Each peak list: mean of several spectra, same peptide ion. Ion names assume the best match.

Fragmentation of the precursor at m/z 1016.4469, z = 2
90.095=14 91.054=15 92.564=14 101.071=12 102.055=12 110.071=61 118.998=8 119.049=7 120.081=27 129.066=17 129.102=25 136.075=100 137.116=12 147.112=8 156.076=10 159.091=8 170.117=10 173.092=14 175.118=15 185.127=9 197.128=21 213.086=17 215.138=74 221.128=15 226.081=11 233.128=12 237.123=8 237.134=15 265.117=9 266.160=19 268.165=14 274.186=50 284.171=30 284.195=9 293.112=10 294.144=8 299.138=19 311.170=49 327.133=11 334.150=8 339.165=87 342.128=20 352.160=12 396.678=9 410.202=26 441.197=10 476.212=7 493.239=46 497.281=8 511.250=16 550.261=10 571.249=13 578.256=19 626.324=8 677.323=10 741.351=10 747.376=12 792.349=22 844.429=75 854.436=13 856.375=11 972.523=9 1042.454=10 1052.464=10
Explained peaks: 147.112 -> y1 +K | 284.171 -> y2 +H | 497.281 -> y4 +NV | 626.324 -> y5 +E | 741.351 -> y6 +D | 856.375 -> y7 +D | 1042.454 -> y8 +W | 226.081 -> b2 +Q(-17.03)N | 339.165 -> b3 +L | 410.202 -> b4 +A | 511.250 -> b5 +T | 129.102 -> y1-H2O | 266.160 -> y2-H2O | 493.239 -> b5-H2O | 311.170 -> a3 | 101.071 -> Q immonium | 102.055 -> E immonium | 110.071 -> H immonium | 120.081 -> F immonium | 159.091 -> W immonium
Candidates, best first:
  Q(-17.03)NLATFCQTWDDENVHK (confident, 99%)
Formula: C88H126N24O30S; Theoretical neutral mass: 2030.8792 Da

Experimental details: Sample species: Escherichia coli. Fragmentation was done with HCD.